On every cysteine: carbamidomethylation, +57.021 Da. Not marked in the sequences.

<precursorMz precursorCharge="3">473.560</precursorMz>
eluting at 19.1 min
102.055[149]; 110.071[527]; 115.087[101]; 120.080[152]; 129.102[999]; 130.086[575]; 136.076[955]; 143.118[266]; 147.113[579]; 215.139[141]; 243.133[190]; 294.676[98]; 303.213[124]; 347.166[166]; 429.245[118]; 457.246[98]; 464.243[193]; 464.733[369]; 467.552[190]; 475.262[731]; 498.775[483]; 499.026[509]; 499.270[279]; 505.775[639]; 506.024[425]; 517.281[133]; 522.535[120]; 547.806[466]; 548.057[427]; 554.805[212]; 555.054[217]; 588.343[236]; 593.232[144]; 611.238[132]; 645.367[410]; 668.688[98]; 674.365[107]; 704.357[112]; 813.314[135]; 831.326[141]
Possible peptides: {"EDHAGTYGLGDRK": "99%"}
Modified residues: none
Chemical formula: C59H91N19O22
Theoretical neutral mass: 1417.6586 Da
Backbone bonds with an ion: 6 of 12
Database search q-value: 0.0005
Protein: Microtubule-associated protein tau (MAPT, P10636)
Location: 12-24
Identified fragments: 147.113: y1 | 303.213: y2 | 475.262: y4 | 588.343: y5 | 294.676: y5(2+) | 645.367: y6 | 611.238: b6 | 831.326: b8 | 129.102: y1-18 | 130.086: y1-17 | 457.246: y4-18 | 593.232: b6-18 | 813.314: b8-18 | 102.055: a1 | 467.552: prec-18(3+) | 110.071: Imm-H | 136.076: Imm-Y

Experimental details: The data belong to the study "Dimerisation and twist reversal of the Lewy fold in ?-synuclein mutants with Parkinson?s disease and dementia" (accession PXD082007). Organism of origin: Homo sapiens. Experimental condition: material: brain; extract: sarkosyl-insoluble fraction; clinical group: Parkinson's disease; method: label-free LC-MS/MS, Q Exactive Plus. Cleavage enzyme: trypsin. The experiment used HCD for fragmentation.